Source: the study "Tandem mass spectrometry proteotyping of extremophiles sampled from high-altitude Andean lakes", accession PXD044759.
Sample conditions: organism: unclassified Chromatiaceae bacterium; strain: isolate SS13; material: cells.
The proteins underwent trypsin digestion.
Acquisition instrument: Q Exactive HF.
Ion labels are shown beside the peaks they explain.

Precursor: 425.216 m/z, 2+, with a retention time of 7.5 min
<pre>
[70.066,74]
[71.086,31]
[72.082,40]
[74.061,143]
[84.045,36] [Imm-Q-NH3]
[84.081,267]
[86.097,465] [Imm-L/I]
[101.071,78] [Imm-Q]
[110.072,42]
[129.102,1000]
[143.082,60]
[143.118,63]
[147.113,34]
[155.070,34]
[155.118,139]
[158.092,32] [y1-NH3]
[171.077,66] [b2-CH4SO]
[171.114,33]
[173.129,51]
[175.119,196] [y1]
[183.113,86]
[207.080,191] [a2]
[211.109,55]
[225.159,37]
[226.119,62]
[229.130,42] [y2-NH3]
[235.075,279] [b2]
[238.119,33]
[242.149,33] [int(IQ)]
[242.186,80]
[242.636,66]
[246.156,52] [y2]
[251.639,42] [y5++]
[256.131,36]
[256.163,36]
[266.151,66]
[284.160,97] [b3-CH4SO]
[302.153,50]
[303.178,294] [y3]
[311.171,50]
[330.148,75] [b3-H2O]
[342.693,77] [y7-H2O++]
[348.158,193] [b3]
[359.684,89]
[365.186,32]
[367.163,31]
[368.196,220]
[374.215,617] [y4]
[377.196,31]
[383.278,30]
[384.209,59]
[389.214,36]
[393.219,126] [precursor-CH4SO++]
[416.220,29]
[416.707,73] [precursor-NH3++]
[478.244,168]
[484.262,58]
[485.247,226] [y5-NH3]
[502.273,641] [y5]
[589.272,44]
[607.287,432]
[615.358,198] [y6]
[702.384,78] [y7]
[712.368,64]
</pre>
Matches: {"M(+15.99)SIQAGAR": "99%"}
Molecular formula: C33H60N12O12S | Intensity explained: 51%